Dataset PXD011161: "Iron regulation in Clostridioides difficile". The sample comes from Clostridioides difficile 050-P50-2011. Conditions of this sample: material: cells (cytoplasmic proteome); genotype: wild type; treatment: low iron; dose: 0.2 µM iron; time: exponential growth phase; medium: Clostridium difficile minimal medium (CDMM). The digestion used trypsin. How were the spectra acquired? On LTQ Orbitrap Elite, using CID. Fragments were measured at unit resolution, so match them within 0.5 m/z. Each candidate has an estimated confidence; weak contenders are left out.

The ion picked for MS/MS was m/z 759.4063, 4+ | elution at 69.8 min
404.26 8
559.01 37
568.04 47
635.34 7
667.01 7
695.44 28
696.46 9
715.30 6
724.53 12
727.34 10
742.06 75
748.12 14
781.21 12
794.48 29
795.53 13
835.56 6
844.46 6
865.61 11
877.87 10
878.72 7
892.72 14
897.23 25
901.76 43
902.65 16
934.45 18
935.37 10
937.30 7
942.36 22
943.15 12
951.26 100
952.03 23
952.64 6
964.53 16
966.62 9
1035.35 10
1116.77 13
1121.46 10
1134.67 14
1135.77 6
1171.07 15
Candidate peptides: {"TGVLNTTDIESDKVTLNVPATAVYQGISK": 0.90}
Mass error: +3.0 ppm | Matched intensity: 52% | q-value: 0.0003 | Order taken from the database: T1-S11, D12-L16, P19-A20, Y24-Q25, G26-K29
Peak assignments: [(951.26, "b18^2"), (568.04, "y11^2"), (901.76, "b17^2"), (794.48, "y7"), (695.44, "y6"), (1171.07, "b23^2"), (1134.67, "y11"), (892.72, "b17-18^2"), (795.53, "y7 M+1"), (865.61, "y8"), (1121.46, "b22^2"), (1035.35, "b20^2"), (696.46, "y6 M+1"), (966.62, "y9"), (404.26, "y4"), (1135.77, "y11 M+1"), (835.56, "b16-18^2"), (952.64, "y18^2"), (844.46, "b16^2")]